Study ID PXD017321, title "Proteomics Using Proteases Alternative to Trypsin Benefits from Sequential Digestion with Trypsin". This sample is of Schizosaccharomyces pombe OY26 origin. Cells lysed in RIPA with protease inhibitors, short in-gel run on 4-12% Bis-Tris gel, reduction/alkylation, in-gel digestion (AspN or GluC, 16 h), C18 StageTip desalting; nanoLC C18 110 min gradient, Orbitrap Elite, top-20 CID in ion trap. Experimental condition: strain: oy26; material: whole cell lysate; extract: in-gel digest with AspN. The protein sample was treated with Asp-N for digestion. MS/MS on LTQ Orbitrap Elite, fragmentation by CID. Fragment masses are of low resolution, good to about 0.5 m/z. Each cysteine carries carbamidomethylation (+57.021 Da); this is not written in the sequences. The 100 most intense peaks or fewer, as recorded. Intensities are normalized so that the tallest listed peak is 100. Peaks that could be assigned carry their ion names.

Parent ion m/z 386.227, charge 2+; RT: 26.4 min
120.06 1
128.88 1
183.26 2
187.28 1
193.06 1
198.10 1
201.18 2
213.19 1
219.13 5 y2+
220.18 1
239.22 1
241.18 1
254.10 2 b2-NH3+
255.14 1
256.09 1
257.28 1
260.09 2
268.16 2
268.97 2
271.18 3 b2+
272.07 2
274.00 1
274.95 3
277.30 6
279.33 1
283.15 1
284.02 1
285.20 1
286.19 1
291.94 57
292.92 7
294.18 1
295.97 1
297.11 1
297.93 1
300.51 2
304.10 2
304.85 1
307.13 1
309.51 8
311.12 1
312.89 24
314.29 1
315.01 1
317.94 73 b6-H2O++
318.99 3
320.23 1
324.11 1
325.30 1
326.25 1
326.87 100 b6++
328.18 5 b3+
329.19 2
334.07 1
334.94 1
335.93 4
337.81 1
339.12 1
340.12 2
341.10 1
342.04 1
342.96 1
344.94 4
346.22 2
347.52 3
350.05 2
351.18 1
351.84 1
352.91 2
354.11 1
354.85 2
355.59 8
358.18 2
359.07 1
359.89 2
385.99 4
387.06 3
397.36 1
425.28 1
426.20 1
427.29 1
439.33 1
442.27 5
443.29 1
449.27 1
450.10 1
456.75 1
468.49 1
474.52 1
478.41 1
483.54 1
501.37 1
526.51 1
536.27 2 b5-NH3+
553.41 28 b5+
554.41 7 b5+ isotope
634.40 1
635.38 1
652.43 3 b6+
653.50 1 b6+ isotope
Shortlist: {"NRGPKVT": "confident"}
Theoretical neutral mass: 770.4399 Da
Bond coverage: 4 of 6
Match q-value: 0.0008
Protein match: Peptidyl-prolyl cis-trans isomerase B (cyp4, O94273)
Stretches of unproven order: N1-R2, P4-K5